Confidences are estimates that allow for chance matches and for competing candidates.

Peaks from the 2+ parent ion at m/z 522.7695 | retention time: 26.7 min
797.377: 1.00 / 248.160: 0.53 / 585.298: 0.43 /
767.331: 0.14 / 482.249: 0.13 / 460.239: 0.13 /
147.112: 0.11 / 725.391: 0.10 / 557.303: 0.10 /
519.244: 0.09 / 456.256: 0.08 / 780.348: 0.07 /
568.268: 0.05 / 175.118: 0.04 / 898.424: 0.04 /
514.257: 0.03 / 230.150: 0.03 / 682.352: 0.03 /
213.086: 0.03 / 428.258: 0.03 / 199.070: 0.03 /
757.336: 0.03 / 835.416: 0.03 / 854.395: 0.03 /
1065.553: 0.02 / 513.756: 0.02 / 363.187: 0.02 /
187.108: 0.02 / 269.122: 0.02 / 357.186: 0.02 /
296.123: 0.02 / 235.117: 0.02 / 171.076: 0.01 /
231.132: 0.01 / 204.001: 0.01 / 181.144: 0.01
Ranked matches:
1) REAVEPDTK 0.99
PTMs: none; Theoretical neutral mass: 1043.5247 Da; Share of listed intensity explained: 79%
Fragment assignments:
147.112,y1
213.086,int PD
230.150,y2-H2O
231.132,y2-NH3
248.160,y2
269.122,b2-NH3
357.186,b3
363.187,y3
428.258,a4
456.256,b4
460.239,y4
514.257,precursor-NH3(2+)
557.303,a5
568.268,b5-NH3
585.298,b5
682.352,b6
780.348,b7-NH3
797.377,b7
898.424,b8

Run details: The sample comes from Arabidopsis thaliana. Proteins were digested with trypsin.